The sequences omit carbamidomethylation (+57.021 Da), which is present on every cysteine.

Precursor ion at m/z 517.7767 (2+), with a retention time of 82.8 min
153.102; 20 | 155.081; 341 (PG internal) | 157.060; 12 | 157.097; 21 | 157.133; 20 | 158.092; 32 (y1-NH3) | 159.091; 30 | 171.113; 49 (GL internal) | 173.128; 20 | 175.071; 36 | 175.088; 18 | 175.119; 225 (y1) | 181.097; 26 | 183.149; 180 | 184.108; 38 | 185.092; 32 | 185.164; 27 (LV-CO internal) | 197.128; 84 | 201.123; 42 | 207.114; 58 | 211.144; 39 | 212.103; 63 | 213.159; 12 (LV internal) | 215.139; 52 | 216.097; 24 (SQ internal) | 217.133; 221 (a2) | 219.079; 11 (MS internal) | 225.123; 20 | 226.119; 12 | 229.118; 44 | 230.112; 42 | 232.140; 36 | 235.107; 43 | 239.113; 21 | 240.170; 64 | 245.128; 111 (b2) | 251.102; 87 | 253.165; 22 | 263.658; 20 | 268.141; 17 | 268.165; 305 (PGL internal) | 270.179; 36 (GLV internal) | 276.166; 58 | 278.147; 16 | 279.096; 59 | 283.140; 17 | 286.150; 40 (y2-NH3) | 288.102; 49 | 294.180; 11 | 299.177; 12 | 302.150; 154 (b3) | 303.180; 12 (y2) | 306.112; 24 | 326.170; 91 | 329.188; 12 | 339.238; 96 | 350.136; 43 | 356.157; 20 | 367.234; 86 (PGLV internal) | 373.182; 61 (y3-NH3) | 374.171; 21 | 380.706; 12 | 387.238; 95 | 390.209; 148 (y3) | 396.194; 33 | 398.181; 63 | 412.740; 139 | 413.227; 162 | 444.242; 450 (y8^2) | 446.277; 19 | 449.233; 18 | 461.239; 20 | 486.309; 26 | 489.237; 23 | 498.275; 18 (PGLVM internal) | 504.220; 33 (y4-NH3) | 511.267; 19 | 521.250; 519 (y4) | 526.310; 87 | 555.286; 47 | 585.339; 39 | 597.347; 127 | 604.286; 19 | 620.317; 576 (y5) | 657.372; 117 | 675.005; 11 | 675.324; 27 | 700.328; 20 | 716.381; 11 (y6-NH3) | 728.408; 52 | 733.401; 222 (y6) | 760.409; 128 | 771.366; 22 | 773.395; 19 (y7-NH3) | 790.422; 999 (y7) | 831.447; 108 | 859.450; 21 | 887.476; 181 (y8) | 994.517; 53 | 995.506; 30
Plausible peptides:
1) FPGLVMSQR, very strong, 99%
Elemental formula: C46H75N13O12S | Calculated mass: 1033.5379 Da | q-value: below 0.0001 | Source protein: Adenylosuccinate lyase (purB, Q5LR27) | Taxon: Ruegeria pomeroyi | Measured neutral mass: 1033.539 Da
Probable second peptide in the scan: GATPIDYAYAIHTR [z=3] - b3 230.112, y2 276.166, y3 413.227, y4 526.310, y5 597.347, y6 760.409, y7 831.447

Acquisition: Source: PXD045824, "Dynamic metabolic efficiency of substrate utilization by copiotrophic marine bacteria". The study covers Alteromonas macleodii and Ruegeria pomeroyi DSS-3. Conditions of this sample: strain: DSS-3; material: cells; medium: acetate. Proteins were subjected to digestion with trypsin. The mass spectrometer used for acquisition was Orbitrap Fusion.